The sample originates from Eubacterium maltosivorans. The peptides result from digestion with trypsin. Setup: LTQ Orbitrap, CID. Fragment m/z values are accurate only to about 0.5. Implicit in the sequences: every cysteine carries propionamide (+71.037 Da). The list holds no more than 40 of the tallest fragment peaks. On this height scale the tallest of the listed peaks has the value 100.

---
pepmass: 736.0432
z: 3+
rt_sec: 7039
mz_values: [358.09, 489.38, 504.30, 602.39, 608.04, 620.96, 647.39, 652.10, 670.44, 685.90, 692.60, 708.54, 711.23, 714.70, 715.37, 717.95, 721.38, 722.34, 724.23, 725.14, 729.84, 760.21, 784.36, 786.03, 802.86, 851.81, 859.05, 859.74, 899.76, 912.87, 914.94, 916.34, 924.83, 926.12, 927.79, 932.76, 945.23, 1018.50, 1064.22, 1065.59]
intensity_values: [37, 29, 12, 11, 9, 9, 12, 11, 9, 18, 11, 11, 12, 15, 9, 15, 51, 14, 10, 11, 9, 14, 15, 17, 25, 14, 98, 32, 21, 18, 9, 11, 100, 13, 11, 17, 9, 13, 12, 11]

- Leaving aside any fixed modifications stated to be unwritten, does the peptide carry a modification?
  No, none.

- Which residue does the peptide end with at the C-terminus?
  Lysine [K].

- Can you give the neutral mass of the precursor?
  From (m/z − 1.00728) × 3 we get 2205.108 Da.

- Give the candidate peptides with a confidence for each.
  FVQESPYNVGLDAAILMNPK (prob. 0.99)

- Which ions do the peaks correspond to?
  358.09 → y3
489.38 → y4
602.39 → y5
715.37 → y6
760.21 → y14^2+
851.81 → y16^2+
504.30 → b4
711.23 → b13^2+
802.86 → b15^2+
859.05 → b16^2+
924.83 → b17^2+

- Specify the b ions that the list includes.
  b4, b13, b15, b16 and b17.

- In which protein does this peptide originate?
  Glycine--tRNA ligase (glyQS, A0A4P9CCK3), residues 54 to 73.

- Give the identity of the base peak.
  m/z 924.83 is identified as b17^2+, representing the first 17 residues (FVQESPYNVGLDAAILM), charge 2+.